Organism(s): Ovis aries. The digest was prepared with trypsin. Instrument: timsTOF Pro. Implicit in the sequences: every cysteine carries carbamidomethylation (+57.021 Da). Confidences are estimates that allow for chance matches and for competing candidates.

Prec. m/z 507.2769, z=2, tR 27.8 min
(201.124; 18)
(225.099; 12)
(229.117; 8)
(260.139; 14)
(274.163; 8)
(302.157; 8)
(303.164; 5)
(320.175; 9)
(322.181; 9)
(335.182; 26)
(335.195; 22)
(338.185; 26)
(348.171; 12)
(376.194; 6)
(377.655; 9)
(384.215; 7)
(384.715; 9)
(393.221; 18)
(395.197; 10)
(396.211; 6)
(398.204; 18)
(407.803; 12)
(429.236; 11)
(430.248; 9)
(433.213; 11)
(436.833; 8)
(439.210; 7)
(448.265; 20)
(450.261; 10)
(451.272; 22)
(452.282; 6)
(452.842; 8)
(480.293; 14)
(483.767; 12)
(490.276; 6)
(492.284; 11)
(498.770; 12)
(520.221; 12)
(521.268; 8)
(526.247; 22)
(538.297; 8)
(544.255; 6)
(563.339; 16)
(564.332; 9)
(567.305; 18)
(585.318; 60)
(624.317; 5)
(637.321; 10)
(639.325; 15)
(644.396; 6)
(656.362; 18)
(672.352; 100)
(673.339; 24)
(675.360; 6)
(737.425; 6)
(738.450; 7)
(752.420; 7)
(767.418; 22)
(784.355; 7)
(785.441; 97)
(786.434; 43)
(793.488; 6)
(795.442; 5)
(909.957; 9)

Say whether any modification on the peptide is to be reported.
None to report.

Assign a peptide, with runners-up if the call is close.
1) DILSHLGMK	98%

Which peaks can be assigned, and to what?
- 201.124: a2+
- 229.117: b2+
- 302.157: LGM internal
- 320.175: LSH-H2O internal
- 338.185: LSH internal
- 384.215: y7-H2O++
- 393.221: y7++
- 429.236: b4+
- 430.248: y4-H2O+
- 439.210: HLGM internal
- 448.265: y4+
- 498.770: precursor-NH3++
- 585.318: y5+
- 672.352: y6+
- 767.418: y7-H2O+
- 785.441: y7+